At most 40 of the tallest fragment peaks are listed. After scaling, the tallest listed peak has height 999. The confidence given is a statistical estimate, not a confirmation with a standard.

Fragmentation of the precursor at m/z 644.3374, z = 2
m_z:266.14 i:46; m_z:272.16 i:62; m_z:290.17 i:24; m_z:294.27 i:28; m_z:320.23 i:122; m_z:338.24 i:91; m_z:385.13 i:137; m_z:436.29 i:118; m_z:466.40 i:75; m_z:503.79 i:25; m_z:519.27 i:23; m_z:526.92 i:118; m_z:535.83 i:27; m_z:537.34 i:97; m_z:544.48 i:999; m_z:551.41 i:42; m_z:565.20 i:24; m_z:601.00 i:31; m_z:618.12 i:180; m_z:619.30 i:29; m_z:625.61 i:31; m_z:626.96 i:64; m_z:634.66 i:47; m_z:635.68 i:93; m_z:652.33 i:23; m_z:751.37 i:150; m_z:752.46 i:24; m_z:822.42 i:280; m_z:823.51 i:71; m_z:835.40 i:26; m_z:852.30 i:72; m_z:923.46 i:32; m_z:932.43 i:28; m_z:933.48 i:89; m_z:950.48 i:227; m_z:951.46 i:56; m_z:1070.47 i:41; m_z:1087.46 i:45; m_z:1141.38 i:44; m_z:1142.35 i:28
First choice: SIHQAVTDAFAK, 0.99
Modifications: none; Calculated mass: 1286.6619 Da; Cleavages seen: 10 of 11; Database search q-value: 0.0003; Measured neutral mass: 1286.660 Da; Residues the ladder does not order: F10-A11
Annotation: y4+ 436.29; y5+ +D 551.41; y6+ +T 652.33; y7+ +V 751.37; y8+ +A 822.42; y9+ +Q 950.48; y10+ +H 1087.46; y10++ 544.48; y11++ +I 601.00; b3+ +SIH 338.24; b4+ +Q 466.40; b5+ +A 537.34; b8+ +VTD 852.30; b9+ +A 923.46; b11+ +FA 1141.38; y9-H2O+ 932.43; y9-NH3+ 933.48; b3-H2O+ 320.23; b5-H2O+ 519.27; b8-NH3+ 835.40; b10-H2O++ 526.92; y7+ isotope 752.46; y8+ isotope 823.51; y9+ isotope 951.46; b11+ isotope 1142.35

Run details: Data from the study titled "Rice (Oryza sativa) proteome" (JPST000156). In terms of species, the sample is from Oryza sativa. Recorded for this sample: material: undifferentiated cultured cells; extract: tryptic digest. Digestion protease: trypsin. Data were collected on LTQ Orbitrap. Fragment masses are of low resolution, good to about 0.5 m/z.